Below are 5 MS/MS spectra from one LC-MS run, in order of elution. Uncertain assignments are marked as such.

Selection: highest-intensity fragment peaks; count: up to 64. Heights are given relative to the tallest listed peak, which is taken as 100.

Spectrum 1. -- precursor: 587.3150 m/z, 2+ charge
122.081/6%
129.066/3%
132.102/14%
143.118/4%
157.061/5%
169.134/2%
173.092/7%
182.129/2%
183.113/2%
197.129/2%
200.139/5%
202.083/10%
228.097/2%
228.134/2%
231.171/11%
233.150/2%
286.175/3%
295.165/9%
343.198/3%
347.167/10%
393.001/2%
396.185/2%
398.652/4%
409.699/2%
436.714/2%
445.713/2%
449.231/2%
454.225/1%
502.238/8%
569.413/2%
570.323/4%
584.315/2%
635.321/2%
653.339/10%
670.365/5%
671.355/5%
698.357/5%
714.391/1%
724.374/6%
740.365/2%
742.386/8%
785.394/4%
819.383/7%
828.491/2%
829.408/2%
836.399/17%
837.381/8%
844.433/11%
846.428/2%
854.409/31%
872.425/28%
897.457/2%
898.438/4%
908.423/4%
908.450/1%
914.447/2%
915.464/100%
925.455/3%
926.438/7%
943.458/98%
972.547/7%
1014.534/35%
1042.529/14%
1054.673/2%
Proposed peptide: NSGSRPVSSAVI
P(correct): 0.99
Other possibilities: nothing close
Calculated mass: 1172.6149 Da | Share of listed intensity explained: 70% | Bond coverage: 8 of 11 | Organism: Acanthamoeba castellanii | Neutral mass: 1172.615 Da | Termini: one end was not made by the enzyme
Labelled peaks: 132.102 -> y1 | 169.134 -> internal PV-CO | 197.129 -> internal PV | 202.083 -> b2 | 231.171 -> y2 | 436.714 -> b9(2+) | 502.238 -> b5 | 670.365 -> a7 | 698.357 -> b7 | 785.394 -> b8 | 828.491 -> y8 | 844.433 -> a9 | 854.409 -> b9-H2O | 872.425 -> b9 | 915.464 -> a10 | 925.455 -> b10-H2O | 926.438 -> b10-NH3 | 943.458 -> b10 | 972.547 -> y10 | 1014.534 -> a11 | 1042.529 -> b11

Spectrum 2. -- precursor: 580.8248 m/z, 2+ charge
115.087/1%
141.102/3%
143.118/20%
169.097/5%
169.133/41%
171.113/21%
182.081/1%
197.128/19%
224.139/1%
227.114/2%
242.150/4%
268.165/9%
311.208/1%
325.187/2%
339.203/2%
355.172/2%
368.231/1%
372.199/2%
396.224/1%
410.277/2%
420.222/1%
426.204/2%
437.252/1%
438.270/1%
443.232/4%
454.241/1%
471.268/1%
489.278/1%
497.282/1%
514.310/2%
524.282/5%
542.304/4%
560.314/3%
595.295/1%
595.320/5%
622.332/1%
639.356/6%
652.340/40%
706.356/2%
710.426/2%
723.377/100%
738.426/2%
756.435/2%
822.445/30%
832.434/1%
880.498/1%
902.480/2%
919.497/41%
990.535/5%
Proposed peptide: GLAPVAGASRVY
P(correct): 0.75
Other possibilities: nothing close
Neutral mass: 1159.635 Da
Labelled peaks: 141.102 -> internal AP-CO | 143.118 -> a2 | 169.097 -> internal AP | 169.133 -> internal PV-CO | 171.113 -> b2 | 182.081 -> y1 | 197.128 -> internal PV | 224.139 -> b3-H2O | 242.150 -> b3 | 268.165 -> internal APV | 311.208 -> a4 | 325.187 -> internal PVAG | 339.203 -> b4 | 372.199 -> internal GASR | 396.224 -> internal PVAGA | 410.277 -> a5 | 420.222 -> y3-NH3 | 437.252 -> y3 | 438.270 -> b5 | 524.282 -> y4 | 595.320 -> y5 | 652.340 -> y6 | 706.356 -> y7-NH3 | 723.377 -> y7 | 822.445 -> y8 | 880.498 -> b10 | 919.497 -> y9 | 990.535 -> y10

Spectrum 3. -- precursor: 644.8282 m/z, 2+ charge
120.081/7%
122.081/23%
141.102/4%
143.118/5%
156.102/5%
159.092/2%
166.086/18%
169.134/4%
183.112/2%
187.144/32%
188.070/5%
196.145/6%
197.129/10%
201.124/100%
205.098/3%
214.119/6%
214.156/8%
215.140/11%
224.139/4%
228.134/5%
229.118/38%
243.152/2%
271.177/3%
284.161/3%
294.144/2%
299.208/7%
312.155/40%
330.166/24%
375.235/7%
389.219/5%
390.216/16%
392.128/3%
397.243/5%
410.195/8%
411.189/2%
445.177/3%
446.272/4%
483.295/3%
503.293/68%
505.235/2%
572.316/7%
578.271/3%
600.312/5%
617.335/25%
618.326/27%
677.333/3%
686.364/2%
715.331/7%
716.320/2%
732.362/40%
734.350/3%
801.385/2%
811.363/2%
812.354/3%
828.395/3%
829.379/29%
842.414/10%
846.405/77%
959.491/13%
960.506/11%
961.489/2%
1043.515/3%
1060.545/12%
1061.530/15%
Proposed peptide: DITLNNN(deam)GASRL
P(correct): 0.80
Other possibilities: DITLNN(deam)NGASRL (confidence 0.20)
The peaks do not settle the modification site.
Organism: Acanthamoeba castellanii | Neutral mass: 1287.642 Da
Labelled peaks (top candidate): 187.144 -> internal IT-CO | 197.129 -> internal IT-H2O | 201.124 -> a2 | 215.140 -> internal IT | 228.134 -> internal LN | 229.118 -> b2 | 271.177 -> y2-NH3 | 312.155 -> b3-H2O | 330.166 -> b3 | 375.235 -> y3 | 446.272 -> y4 | 503.293 -> y5 | 600.312 -> y6-H2O | 618.326 -> y6 | 715.331 -> y7-NH3 | 732.362 -> y7 | 828.395 -> y8-H2O | 829.379 -> y8-NH3 | 846.405 -> y8 | 959.491 -> y9 | 1043.515 -> y10-NH3 | 1060.545 -> y10

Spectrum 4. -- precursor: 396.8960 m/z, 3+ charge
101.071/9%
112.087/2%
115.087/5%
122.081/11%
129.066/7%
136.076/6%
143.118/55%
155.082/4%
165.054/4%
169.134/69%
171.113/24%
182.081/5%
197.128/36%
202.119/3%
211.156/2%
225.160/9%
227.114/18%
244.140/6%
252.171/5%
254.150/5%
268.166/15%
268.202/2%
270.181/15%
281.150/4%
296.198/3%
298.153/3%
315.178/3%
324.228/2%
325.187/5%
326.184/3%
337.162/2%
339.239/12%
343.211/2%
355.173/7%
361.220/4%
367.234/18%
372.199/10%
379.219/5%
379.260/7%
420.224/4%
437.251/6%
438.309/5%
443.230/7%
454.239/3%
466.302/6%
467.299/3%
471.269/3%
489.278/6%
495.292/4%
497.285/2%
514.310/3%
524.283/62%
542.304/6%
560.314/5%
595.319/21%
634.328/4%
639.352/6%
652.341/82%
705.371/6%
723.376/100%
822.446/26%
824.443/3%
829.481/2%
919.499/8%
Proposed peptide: GLVPVAGASRVY
P(correct): 0.75
Other possibilities: nothing close
Neutral mass: 1187.666 Da
Labelled peaks: 101.071 -> internal AG-CO | 112.087 -> imm. R-NH3 | 129.066 -> internal AG | 136.076 -> imm. Y | 143.118 -> a2 | 169.134 -> internal VP-CO | 171.113 -> b2 | 182.081 -> y1 | 197.128 -> internal VP | 244.140 -> internal SR | 252.171 -> b3-H2O | 268.166 -> internal PVA | 270.181 -> b3 | 281.150 -> y2 | 296.198 -> internal VPV | 315.178 -> internal ASR | 325.187 -> internal PVAG | 339.239 -> a4 | 343.211 -> internal SRV | 367.234 -> b4 | 372.199 -> internal GASR | 420.224 -> y3-NH3 | 437.251 -> y3 | 438.309 -> a5 | 466.302 -> b5 | 524.283 -> y4 | 595.319 -> y5 | 634.328 -> y6-H2O | 652.341 -> y6 | 705.371 -> y7-H2O | 723.376 -> y7 | 822.446 -> y8 | 919.499 -> y9

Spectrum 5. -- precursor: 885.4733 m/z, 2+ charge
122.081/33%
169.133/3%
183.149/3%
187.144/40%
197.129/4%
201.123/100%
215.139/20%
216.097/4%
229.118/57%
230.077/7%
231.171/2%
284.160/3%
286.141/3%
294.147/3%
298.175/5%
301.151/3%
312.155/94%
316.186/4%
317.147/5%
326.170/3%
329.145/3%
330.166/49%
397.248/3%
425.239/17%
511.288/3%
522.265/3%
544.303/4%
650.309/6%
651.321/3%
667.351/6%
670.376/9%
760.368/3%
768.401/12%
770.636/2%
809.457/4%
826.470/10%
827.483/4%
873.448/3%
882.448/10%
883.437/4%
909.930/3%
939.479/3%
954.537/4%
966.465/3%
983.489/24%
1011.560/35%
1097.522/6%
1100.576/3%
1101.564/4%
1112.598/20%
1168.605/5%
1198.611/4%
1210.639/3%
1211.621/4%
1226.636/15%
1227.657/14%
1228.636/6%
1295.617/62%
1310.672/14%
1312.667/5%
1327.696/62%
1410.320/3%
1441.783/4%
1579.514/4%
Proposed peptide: DITITNTGQRPLN(deam)GGVL
P(correct): 0.90
Other possibilities: nothing close
Calculated mass: 1768.9319 Da | Share of listed intensity explained: 69% | Bond coverage: 10 of 16 | Neutral mass: 1768.932 Da
Labelled peaks: 187.144 -> internal IT-CO | 197.129 -> internal IT-H2O | 201.123 -> a2 | 215.139 -> internal IT | 216.097 -> internal TN | 229.118 -> b2 | 230.077 -> internal N(deam)GG | 231.171 -> y2 | 286.141 -> internal LN(deam)G | 298.175 -> internal TIT-H2O | 312.155 -> b3-H2O | 316.186 -> internal TIT | 317.147 -> internal TNT | 326.170 -> internal PLN(deam) | 329.145 -> internal N(deam)GGV | 330.166 -> b3 | 425.239 -> b4-H2O | 544.303 -> b5 | 670.376 -> y7 | 809.457 -> y8-NH3 | 826.470 -> y8 | 954.537 -> y9 | 1011.560 -> y10 | 1100.576 -> b10 | 1112.598 -> y11 | 1226.636 -> y12 | 1310.672 -> y13-NH3 | 1327.696 -> y13

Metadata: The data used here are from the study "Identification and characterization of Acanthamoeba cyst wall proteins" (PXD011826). Origin (species): Acanthamoeba castellanii str. Neff. Sample conditions: strain: Neff; material: purified mature cyst walls. Proteolysis was carried out with chymotrypsin.